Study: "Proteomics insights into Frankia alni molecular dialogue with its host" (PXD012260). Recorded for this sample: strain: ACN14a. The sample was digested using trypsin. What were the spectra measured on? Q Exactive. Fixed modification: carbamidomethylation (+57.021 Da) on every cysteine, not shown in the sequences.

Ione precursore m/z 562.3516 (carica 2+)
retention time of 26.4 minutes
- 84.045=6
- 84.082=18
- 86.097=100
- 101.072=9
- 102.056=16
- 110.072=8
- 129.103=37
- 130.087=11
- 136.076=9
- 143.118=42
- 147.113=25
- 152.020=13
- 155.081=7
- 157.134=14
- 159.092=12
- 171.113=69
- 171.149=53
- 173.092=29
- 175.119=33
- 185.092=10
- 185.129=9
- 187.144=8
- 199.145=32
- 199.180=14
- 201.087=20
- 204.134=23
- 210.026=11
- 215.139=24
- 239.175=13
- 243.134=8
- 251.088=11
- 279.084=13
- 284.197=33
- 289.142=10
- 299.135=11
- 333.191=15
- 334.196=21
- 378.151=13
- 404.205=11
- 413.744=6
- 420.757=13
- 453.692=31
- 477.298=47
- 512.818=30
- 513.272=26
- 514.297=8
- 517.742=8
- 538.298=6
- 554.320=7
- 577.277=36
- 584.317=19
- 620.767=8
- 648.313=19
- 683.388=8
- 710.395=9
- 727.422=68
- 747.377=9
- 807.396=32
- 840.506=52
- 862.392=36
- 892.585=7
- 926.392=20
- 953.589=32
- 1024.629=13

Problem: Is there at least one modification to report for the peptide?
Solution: None to report.

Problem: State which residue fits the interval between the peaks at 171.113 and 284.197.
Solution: The gap is 113.084, which matches leucine or isoleucine (L/I), residue mass 113.084.

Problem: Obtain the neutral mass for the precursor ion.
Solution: Neutral mass = 2 × (m/z − 1.00728) = 1122.689 Da.

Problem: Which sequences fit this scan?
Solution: VALIGRPNVGK
Reliability: 0.99
Runners-up: none in contention

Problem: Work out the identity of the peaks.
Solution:
y1+: 147.113
y2+: 204.134
y5+: 514.297
y7+: 727.422
y8+: 840.506
y8++: 420.757
y9+: 953.589
y9++: 477.298
y10+: 1024.629
y10++: 512.818
b2+: 171.113
b3+: 284.197
y1-H2O+: 129.103
y1-NH3+: 130.087
y7-NH3+: 710.395
a2+: 143.118
int AL-CO: 157.134
int AL: 185.129
imm. K-NH3: 84.082
imm. L/I: 86.097

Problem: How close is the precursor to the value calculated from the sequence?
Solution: theoretical_mz=562.3509; error=+1.2 ppm.